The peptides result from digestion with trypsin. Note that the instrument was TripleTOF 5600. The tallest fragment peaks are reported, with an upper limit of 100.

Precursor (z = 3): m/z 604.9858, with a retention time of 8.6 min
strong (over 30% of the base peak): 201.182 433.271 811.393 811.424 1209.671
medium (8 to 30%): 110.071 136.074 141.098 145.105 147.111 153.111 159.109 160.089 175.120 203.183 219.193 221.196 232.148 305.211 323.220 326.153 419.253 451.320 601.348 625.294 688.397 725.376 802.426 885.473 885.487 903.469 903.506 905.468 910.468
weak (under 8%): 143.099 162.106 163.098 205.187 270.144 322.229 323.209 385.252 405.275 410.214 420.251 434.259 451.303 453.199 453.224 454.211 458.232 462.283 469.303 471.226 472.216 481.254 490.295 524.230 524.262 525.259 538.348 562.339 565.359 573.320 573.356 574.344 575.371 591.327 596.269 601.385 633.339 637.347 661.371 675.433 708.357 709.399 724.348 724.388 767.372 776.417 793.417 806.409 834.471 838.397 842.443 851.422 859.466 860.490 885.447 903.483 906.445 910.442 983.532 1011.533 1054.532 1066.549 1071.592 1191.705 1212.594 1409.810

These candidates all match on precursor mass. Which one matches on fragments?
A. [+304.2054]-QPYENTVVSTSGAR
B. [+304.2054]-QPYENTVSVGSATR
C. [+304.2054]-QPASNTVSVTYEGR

Answer C: [+304.2054]-QPASNTVSVTYEGR.

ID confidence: firm
Interpreted peaks: y1+ +R at 175.12; y5+ at 625.29; y6+ +V at 724.35; y7+ +S at 811.39; y8+ +V at 910.47; y11+ +SNT at 1212.59; b1+ +[+304.2054]-Q at 433.27; b4+ +PAS at 688.40; b5+ +N at 802.43; b6+ +T at 903.48; b6-H2O+ at 885.47; b8-H2O+ at 1071.59; a1+ at 405.28; a3+ at 573.36; Imm-Y at 136.07; cleaved tag at 305.21